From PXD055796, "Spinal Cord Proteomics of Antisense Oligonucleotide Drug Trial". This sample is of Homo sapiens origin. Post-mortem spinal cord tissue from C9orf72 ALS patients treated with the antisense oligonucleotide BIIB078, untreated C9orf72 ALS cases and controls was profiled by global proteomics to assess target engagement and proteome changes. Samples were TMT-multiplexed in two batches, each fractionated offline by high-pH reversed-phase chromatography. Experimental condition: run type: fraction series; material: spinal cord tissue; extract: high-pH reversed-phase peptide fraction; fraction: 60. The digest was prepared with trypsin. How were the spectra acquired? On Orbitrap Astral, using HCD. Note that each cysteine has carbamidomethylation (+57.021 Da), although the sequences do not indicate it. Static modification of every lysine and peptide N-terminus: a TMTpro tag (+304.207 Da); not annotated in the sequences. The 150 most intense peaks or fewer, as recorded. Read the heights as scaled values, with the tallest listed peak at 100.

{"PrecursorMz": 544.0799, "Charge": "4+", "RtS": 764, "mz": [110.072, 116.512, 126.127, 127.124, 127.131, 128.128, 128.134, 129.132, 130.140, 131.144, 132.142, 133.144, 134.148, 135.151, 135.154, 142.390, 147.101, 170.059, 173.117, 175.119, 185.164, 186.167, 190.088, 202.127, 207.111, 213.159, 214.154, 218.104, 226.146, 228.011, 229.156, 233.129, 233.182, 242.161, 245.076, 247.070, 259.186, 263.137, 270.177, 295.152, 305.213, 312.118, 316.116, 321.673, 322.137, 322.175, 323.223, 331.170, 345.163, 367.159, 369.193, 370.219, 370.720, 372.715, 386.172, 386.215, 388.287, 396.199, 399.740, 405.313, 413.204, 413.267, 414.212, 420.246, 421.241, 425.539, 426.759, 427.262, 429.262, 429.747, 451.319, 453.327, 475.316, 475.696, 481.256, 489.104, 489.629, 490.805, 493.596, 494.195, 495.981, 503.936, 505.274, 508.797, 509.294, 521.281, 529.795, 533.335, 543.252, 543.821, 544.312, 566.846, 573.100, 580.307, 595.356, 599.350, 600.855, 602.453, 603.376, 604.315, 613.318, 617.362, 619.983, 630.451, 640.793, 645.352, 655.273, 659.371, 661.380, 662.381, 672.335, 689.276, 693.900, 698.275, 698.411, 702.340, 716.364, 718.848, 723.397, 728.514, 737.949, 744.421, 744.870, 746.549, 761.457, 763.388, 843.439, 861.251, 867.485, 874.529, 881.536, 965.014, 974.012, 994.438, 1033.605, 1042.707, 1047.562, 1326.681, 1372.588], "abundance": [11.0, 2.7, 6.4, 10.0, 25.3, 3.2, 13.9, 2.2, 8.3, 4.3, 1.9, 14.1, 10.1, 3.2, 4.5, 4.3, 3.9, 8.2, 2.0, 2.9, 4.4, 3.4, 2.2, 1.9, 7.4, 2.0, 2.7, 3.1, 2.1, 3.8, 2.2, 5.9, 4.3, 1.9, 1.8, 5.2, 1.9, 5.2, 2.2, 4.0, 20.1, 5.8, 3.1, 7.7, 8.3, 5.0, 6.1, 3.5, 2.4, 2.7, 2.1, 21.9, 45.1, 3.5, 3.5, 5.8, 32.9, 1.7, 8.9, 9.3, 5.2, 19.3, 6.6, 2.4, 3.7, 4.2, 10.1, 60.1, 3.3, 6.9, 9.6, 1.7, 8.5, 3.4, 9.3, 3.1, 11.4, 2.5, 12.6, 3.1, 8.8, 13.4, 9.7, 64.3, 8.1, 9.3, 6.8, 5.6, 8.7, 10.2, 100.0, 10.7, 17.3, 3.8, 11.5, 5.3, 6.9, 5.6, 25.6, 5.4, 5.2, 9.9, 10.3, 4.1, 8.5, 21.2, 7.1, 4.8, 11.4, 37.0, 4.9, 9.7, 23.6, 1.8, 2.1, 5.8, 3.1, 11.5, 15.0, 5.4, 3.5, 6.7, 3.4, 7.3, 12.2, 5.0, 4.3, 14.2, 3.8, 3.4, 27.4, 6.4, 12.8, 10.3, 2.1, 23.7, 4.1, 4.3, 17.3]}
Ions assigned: 110.07 (imm H); 126.13 (tag reporter); 127.12 (tag reporter); 127.13 (tag reporter); 128.13 (tag reporter); 128.13 (tag reporter); 129.13 (tag reporter); 130.14 (tag reporter); 131.14 (tag reporter); 132.14 (tag reporter); 133.14 (tag reporter); 134.15 (tag reporter); 135.15 (tag reporter); 135.15 (tag reporter); 305.21 (cleaved tag); 370.72 (b(4)^2); 372.72 (y(4)-NH3^2); 414.21 (int HLY); 427.26 (b(5)^2); 429.26 (y(5)-NH3^2); 451.32 (y(1)); 475.32 (b(2)); 508.80 (b(6)^2); 600.86 (b(8)^2); 603.38 (b(3)); 645.35 (y(3)-NH3); 662.38 (y(3)); 698.41 (b(10)-NH3^2); 723.40 (b(4)-NH3); 744.42 (y(4)-NH3); 761.46 (y(4)); 874.53 (y(5))
Peptide: GLQHLYALVLVN[-17.0265]NK (very low); or GLQHLYALVLVNN[-17.0265]K (very low)
Measured neutral mass: 2172.290 Da